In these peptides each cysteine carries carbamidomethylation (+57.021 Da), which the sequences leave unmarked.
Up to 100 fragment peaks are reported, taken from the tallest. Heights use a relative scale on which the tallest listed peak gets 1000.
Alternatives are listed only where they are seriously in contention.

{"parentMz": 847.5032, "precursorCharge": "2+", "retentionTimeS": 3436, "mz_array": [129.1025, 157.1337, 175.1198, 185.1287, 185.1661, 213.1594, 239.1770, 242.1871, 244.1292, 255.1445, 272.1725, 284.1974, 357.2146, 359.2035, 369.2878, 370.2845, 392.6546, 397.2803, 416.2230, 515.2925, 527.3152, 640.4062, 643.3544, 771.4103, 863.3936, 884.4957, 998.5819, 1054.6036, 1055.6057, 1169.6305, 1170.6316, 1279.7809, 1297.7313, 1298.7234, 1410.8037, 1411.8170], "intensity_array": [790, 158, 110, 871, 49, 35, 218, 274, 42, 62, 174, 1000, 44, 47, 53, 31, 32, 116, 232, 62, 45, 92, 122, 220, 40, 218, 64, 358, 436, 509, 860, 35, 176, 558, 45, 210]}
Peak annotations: 175.1198 (y1 +R); 272.1725 (y2 +P); 359.2035 (y3 +S); 416.2230 (y4 +G); 515.2925 (y5 +V); 643.3544 (y6 +Q); 771.4103 (y7 +Q); 884.4957 (y8 +L); 1054.6036 (y10 +GL); 1169.6305 (y11 +D); 1297.7313 (y12 +K); 1410.8037 (y13 +L); 185.1287 (b2 +IA); 284.1974 (b3 +V); 397.2803 (b4 +L); 640.4062 (b6 +KD); 255.1445 (y2-17); 157.1337 (a2); 369.2878 (a4); 185.1661 (VL-28 internal); 213.1594 (VL internal); 242.1871 (LK internal); 244.1292 (KD internal); 357.2146 (LKD internal); 1055.6057 (y10 13C)
Matches:
1. IAVLKDGLLQQVGSPR [99%]
PTMs: none
Calculated mass: 1692.9887 Da
Error: +1.9 ppm
Explained intensity: 66%
Backbone bonds with an ion: 13 of 15
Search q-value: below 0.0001
Neutral mass: 1692.992 Da
Residues whose order the peaks leave open: I1-A2, G7-L8

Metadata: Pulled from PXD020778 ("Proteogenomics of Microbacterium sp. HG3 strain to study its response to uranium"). The sample analysed here came from Microbacterium sp. Sample details: strain: HG3. Digestion of the proteins employed trypsin. The mass spectrometer was Q Exactive HF.